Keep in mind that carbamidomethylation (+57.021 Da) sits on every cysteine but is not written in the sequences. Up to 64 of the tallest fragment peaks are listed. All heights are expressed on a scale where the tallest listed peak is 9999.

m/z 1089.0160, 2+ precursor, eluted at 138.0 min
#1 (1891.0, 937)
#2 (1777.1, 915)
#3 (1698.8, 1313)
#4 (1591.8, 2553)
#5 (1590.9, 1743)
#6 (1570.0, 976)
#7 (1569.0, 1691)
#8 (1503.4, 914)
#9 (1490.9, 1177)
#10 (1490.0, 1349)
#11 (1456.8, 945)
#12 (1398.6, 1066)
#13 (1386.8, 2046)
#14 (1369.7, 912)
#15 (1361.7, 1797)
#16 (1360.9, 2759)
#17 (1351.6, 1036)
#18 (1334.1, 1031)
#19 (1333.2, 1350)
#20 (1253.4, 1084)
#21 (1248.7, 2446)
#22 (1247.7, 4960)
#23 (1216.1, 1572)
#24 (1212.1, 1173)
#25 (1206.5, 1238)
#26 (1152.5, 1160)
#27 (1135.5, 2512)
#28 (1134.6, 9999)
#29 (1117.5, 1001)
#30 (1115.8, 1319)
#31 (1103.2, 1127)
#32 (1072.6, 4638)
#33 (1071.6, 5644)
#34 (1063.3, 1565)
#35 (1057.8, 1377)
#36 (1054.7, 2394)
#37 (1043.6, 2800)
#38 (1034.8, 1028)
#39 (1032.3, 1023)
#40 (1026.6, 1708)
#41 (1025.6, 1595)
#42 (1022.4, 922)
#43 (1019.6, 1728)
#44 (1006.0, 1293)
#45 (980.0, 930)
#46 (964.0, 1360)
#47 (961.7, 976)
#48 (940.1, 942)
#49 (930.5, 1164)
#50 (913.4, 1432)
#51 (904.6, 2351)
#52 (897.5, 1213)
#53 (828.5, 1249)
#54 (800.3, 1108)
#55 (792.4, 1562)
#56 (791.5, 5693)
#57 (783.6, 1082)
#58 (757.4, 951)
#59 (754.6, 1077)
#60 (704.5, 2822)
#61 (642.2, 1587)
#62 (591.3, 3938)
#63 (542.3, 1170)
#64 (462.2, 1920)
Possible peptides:
1) NATDNATELIDDLSLEYNR[Label:13C(6)15N(4)]: 0.99
Mods: a heavy SILAC label on R19 | Elemental formula: C84[13C]6H143N21[15N]4O37 | From protein: ATP synthase gamma chain (atpG, A6QIU8) | Location: 249-267 | Species: Staphylococcus aureus
Assignments:
ion	m/z
y3	462.2
y4	591.3
y5	704.5
y6	791.5
y7	904.6
y8	1019.6
y9	1134.6
y10	1247.7
y11	1360.9
y13	1590.9
y16	1891.0
y18^2	1032.3
b9	930.5
b10	1043.6
b13	1386.8
b10-H2O	1025.6
b10-NH3	1026.6
b13-NH3	1369.7
b14-NH3	1456.8
b16-NH3	1698.8
y6+i	792.4
y9+i	1135.5
y10+i	1248.7
y11+i	1361.7

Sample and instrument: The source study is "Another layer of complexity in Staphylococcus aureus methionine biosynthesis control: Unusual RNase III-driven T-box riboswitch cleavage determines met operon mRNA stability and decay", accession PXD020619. The biological source of the sample is Staphylococcus aureus subsp. aureus str. Newman. Proteins were proteolysed with trypsin. Fragmentation | CID. Fragment masses are of low resolution, good to about 0.5 m/z.